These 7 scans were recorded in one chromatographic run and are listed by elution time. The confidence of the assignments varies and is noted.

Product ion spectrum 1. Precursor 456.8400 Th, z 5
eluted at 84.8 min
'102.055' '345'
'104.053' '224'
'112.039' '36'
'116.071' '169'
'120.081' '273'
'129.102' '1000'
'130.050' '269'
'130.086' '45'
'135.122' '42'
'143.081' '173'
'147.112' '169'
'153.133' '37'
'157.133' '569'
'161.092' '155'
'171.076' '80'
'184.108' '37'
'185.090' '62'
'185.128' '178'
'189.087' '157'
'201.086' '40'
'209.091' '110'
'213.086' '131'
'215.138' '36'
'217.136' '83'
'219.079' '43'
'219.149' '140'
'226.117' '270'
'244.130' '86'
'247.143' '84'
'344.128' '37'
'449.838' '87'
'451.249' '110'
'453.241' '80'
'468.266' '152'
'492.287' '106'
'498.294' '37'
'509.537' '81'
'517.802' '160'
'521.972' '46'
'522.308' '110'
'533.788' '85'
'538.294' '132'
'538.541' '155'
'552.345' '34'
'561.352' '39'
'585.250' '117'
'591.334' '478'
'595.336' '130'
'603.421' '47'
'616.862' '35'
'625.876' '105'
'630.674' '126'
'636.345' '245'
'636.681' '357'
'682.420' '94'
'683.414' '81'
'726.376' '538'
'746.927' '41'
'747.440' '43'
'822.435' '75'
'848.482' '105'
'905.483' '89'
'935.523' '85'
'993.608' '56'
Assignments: 147.112 (y_1 +K), 603.421 (y_5), 993.608 (y_8 +FDK), 561.352 (y_9^2+ +K), 625.876 (y_10^2+ +E), 682.420 (y_11^2+ +I), 746.927 (y_12^2+ +E), 498.294 (y_12^3+), 521.972 (y_13^3+ +A), 905.483 (y_15^2+ +DM), 636.345 (y_16^3+ +P), 129.102 (y_1-18), 130.086 (y_1-17), 552.345 (y_9-18^2+), 616.862 (y_10-18^2+), 453.241 (p-18^5+), 102.055 (imm E), 104.053 (imm M), 120.081 (imm F), 636.681 (y_16^3+ isotope)
Proposed peptides: {"(carb)-SDKPDMAEIEKFDKSKLKK": 0.90}

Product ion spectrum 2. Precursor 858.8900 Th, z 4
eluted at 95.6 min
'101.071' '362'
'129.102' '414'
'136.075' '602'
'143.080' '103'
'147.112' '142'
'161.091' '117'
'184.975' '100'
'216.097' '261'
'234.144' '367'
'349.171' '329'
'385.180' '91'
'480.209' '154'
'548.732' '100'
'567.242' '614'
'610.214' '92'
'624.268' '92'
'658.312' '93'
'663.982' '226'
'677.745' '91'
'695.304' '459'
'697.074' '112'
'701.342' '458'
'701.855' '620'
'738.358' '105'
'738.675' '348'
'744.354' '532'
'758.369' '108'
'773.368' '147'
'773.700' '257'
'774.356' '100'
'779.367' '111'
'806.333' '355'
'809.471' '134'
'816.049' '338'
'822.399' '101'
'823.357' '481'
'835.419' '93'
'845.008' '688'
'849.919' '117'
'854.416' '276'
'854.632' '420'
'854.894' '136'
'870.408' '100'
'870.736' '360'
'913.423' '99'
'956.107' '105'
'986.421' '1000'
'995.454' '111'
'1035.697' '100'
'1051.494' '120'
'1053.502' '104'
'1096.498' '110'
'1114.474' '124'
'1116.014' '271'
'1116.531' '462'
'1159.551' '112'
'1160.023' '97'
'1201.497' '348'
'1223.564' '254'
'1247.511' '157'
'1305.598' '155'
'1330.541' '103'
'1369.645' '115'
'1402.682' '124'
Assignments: 147.112 (y_1 +K), 234.144 (y_2 +S), 349.171 (y_3 +D), 480.209 (y_4 +M), 567.242 (y_5 +S), 695.304 (y_6 +Q), 823.357 (y_7 +Q), 986.421 (y_8 +Y), 1114.474 (y_9 +Q), 1201.497 (y_10 +S), 1330.541 (y_11 +E), 1247.511 (b_11), 624.268 (b_11^2+), 995.454 (b_17^2+), 663.982 (b_17^3+), 1116.531 (b_19^2+ +LE), 1160.023 (b_20^2+ +S), 773.700 (b_20^3+), 1305.598 (b_22^2+ +QY), 870.736 (b_22^3+), 1369.645 (b_23^2+ +Q), 913.423 (b_23^3+), 956.107 (b_24^3+ +Q), 129.102 (y_1-18), 806.333 (y_7-17), 548.732 (y_9-18^2+), 161.091 (a_2), 854.632 (p-17^4+), 216.097 (SQ internal), 101.071 (imm Q), 136.075 (imm Y)
Proposed peptides: {"STSHFRTGEEDKKIN(deam)EELESQYQQSMDSK": 0.90}

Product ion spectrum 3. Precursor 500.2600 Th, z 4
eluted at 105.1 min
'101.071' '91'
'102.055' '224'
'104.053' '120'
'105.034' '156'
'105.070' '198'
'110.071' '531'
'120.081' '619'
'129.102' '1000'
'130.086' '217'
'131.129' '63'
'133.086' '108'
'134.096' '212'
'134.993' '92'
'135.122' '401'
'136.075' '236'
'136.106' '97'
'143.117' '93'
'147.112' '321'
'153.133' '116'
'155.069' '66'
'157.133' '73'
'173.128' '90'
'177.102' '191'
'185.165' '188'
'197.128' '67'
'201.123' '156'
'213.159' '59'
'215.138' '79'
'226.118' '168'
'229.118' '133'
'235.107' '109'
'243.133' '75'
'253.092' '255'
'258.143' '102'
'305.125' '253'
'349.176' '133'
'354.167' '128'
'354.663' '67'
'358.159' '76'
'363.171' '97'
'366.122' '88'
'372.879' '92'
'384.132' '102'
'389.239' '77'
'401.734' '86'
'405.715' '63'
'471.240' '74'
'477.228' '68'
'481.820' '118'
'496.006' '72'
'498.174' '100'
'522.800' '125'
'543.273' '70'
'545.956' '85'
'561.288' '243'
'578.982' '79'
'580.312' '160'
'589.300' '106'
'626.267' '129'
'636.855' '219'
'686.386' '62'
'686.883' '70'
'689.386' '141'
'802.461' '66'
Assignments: 147.112 (y_1 +K), 389.239 (y_3 +IE), 561.288 (y_5 +GD), 689.386 (y_6 +K), 802.461 (y_7 +L), 401.734 (y_7^2+), 522.800 (y_9^2+ +LE), 580.312 (y_10^2+ +D), 636.855 (y_11^2+ +L), 686.386 (y_12^2+ +V), 253.092 (b_2 +HD), 384.132 (b_3 +M), 498.174 (b_4 +N), 626.267 (b_5 +K), 363.171 (b_6^2+ +V), 477.228 (b_8^2+ +LD), 129.102 (y_1-18), 130.086 (y_1-17), 258.143 (y_2-18), 543.273 (y_5-18), 366.122 (b_3-18), 305.125 (b_5-17^2+), 354.167 (b_6-18^2+), 354.663 (b_6-17^2+), 358.159 (DLE internal), 102.055 (imm E), 104.053 (imm M), 110.071 (imm H), 686.883 (y_12^2+ isotope)
Proposed peptides: {"HDMNKVLDLELKGDIEK with an M+1 precursor": 0.90}

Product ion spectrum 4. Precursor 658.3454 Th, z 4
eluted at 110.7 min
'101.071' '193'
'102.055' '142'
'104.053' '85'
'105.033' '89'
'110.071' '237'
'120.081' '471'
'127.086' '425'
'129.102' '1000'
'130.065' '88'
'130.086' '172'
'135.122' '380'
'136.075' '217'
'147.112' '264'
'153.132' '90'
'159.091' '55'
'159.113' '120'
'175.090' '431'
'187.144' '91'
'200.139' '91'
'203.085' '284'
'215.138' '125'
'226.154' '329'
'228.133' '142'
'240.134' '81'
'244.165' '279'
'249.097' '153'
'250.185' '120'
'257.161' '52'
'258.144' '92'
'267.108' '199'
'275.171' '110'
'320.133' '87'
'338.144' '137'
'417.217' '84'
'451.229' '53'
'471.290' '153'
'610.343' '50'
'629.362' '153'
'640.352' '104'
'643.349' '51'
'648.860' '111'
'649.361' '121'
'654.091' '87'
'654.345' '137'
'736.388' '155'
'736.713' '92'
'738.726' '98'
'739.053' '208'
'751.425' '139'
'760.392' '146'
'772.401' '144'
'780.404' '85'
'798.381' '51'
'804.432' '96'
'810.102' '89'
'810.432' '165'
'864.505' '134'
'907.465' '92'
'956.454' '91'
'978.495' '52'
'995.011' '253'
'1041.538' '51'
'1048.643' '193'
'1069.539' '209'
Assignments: 147.112 (y_1 +K), 275.171 (y_2 +Q), 471.290 (y_4 +PV), 629.362 (y_6 +GT), 760.392 (y_7 +M), 907.465 (y_8 +F), 978.495 (y_9 +A), 610.343 (y_11^2+ +IK), 995.011 (y_19^2+), 738.726 (y_21^3+ +PK), 772.401 (y_22^3+ +T), 810.102 (y_23^3+ +L), 203.085 (b_2 +AM), 417.217 (b_4 +LT), 129.102 (y_1-18), 130.086 (y_1-17), 257.161 (y_2-18), 258.144 (y_2-17), 175.090 (a_2), 654.091 (p-17^4+), 101.071 (imm Q), 102.055 (imm E), 104.053 (imm M), 120.081 (imm F), 654.345 (p-17^4+ isotope), 810.432 (y_23^3+ isotope)
Proposed peptides: {"AMLTPKPAGGDEKDIKAFMGTPVQK": 0.99}

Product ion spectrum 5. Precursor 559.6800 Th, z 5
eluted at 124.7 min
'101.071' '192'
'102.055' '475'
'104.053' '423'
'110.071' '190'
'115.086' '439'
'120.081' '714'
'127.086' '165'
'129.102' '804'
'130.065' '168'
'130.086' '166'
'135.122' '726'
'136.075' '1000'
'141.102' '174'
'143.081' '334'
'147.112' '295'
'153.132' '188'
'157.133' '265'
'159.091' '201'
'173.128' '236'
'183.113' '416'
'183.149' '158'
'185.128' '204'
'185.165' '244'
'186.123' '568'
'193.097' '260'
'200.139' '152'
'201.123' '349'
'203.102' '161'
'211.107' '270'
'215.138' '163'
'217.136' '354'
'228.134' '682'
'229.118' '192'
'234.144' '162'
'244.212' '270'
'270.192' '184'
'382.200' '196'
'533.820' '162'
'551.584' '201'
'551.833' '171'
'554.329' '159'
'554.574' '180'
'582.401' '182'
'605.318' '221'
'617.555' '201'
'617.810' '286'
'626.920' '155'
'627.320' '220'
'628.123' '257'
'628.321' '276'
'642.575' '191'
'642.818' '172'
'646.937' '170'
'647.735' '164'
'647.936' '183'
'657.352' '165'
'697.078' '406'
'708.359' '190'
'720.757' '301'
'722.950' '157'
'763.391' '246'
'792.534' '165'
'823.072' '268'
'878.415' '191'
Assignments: 147.112 (y_1 +K), 234.144 (y_2 +S), 605.318 (y_5 +ENK), 763.391 (y_7 +GT), 382.200 (y_7^2+), 878.415 (y_8 +D), 228.134 (b_2 +LN), 129.102 (y_1-18), 130.086 (y_1-17), 211.107 (b_2-17), 200.139 (a_2), 102.055 (imm E), 104.053 (imm M)
Proposed peptides: {"LNVTEQ(deam)EKIDKLMIEMDGTENKSK": 0.70, "LNVTEQEKIDKLMIEMDGTENKSK with an M+1 precursor": 0.10, "LN(deam)VTEQEKIDKLMIEMDGTENKSK": 0.05}

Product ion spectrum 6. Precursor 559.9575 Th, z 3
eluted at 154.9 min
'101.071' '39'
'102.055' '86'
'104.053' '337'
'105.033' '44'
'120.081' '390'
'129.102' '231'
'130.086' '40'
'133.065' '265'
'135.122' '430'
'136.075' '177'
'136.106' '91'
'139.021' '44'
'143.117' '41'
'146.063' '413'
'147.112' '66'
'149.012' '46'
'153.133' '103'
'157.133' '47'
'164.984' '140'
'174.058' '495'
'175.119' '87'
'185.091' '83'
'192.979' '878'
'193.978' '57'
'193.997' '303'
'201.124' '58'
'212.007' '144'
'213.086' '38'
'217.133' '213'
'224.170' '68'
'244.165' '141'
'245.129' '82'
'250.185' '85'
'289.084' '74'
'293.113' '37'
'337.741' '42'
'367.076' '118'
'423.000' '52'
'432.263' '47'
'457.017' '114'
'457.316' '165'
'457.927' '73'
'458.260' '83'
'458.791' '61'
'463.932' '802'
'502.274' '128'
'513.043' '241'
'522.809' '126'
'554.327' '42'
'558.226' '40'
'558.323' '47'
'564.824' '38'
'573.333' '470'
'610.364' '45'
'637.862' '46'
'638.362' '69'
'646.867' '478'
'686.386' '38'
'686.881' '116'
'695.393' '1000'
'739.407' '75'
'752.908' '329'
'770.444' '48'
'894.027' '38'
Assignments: 175.119 (y_1 +R), 432.263 (y_3 +RT), 522.809 (y_8^2+), 573.333 (y_9^2+ +T), 646.867 (y_10^2+ +F), 695.393 (y_11^2+ +P), 463.932 (y_11^3+), 752.908 (y_12^2+ +D), 502.274 (y_12^3+), 174.058 (b_1 +(ac)-M), 289.084 (b_2 +D), 770.444 (y_6-17), 564.824 (y_9-17^2+), 637.862 (y_10-18^2+), 686.386 (y_11-18^2+), 686.881 (y_11-17^2+), 146.063 (a_1), 185.091 (DP-28 internal), 213.086 (DP internal), 217.133 (PF-28 internal), 245.129 (PF internal), 102.055 (imm E), 104.053 (imm M), 120.081 (imm F), 638.362 (y_10-18^2+ isotope)
Proposed peptides: {"(ac)-MDPFTEKLLERTR": 0.99}

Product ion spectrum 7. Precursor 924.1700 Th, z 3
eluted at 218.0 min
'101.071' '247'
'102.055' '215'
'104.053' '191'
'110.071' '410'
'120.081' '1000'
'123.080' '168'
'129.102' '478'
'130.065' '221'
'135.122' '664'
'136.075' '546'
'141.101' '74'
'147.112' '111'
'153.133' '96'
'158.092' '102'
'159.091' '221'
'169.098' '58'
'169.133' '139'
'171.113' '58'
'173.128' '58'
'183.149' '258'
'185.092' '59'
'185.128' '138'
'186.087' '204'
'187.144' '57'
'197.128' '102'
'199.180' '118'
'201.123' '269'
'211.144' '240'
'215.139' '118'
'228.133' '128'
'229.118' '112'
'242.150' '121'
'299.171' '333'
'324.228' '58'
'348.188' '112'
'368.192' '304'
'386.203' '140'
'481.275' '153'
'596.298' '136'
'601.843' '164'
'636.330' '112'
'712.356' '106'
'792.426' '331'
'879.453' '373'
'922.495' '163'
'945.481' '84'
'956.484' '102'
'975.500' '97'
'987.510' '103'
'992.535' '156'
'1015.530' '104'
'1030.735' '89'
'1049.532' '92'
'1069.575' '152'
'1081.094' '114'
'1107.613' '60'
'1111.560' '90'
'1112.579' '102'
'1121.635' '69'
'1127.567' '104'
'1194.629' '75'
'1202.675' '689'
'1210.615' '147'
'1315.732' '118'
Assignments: 147.112 (y_1 +K), 348.188 (y_3 +NS), 596.298 (y_5 +TF), 792.426 (y_7 +PV), 879.453 (y_8 +S), 992.535 (y_9 +L), 1202.675 (y_11 +PL), 601.843 (y_11^2+), 186.087 (b_2 +NA), 299.171 (b_3 +I), 386.203 (b_4 +S), 129.102 (y_1-18), 975.500 (y_9-17), 368.192 (b_4-18), 481.275 (b_5-18), 158.092 (a_2), 228.133 (IGG internal), 324.228 (LPL internal), 104.053 (imm M), 120.081 (imm F)
Proposed peptides: {"NAISLPTIGGSQ(deam)ALMLPLLSPVTFNSK": 0.80, "NAISLPTIGGSQALMLPLLSPVTFNSK with an M+1 precursor": 0.10}
The extra dalton could be deamidation or an isotope peak.

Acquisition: The sample originates from Homo sapiens. Enzyme used for proteolysis: trypsin. Fragment ions were generated by HCD.